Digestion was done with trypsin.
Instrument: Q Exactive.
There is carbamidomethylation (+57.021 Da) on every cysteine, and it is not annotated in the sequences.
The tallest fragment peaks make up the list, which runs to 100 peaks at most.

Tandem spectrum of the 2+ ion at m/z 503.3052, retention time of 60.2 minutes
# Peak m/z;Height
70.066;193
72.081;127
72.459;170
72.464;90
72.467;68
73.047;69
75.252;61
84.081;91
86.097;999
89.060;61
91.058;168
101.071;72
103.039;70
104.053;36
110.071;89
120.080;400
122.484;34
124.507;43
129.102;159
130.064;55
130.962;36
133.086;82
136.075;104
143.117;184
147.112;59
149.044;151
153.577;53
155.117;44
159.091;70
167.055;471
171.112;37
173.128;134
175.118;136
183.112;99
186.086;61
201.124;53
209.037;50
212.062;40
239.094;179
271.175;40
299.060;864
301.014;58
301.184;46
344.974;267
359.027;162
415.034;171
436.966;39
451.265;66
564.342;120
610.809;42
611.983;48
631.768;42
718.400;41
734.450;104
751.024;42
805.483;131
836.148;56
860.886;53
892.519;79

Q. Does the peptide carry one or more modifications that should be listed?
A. Nope.

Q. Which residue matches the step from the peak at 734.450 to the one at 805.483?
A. The spacing comes out at 71.033. That corresponds to alanine (A), residue mass 71.037.

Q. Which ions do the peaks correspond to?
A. 86.097 (immonium L/I); 136.075 (immonium Y); 173.128 (a2+); 175.118 (y1+); 183.112 (b2-H2O+); 201.124 (b2+); 451.265 (y3+); 564.342 (y4+); 734.450 (y6+); 805.483 (y7+); 892.519 (y8+)

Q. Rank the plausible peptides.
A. LSAGILLYR
Match confidence: 99%
Not ruled out: none in contention